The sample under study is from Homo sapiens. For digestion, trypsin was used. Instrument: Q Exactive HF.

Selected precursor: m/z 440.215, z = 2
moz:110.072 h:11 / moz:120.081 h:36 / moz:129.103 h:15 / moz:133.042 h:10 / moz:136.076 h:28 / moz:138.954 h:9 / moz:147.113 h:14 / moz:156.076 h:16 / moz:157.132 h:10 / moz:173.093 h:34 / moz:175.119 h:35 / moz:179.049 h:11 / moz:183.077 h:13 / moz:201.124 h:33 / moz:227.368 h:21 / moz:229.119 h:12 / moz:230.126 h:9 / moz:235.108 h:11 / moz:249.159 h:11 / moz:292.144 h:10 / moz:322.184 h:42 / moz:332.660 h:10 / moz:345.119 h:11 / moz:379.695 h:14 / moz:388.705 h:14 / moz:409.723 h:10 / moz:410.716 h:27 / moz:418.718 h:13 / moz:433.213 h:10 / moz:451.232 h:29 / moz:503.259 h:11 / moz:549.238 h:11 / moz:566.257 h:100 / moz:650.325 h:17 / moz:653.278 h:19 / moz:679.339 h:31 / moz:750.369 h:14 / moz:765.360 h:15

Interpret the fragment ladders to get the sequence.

Taking the precursor at m/z 440.215 with its charge of 2+, we get a neutral mass of 878.415 Da.

y series | from C-terminus | start H2O + H+ (19.018):
y1 175.119: +156.101 = R
y2 322.184: +147.065 = F
y3 451.232: +129.048 = E
y4 566.257: +115.025 = D
y5 679.339: +113.082 = L/I
y6 750.369: +71.030 = A
Remainder from the last y ion to MH+: 129.05 = E

Sequence matched: EAIDEFR (theoretical mass 878.413 Da). The ladders do not distinguish L from I.

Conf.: confident, 99%
Annotated peaks: 566.257 (y4) | 322.184 (y2) | 120.081 (imm. F) | 175.119 (y1) | 173.093 (a2) | 201.124 (int. ID-CO) | 679.339 (y5) | 451.232 (y3) | 750.369 (y6) | 183.077 (b2-H2O) | 229.119 (int. ID) | 549.238 (y4-NH3) | 433.213 (y3-H2O)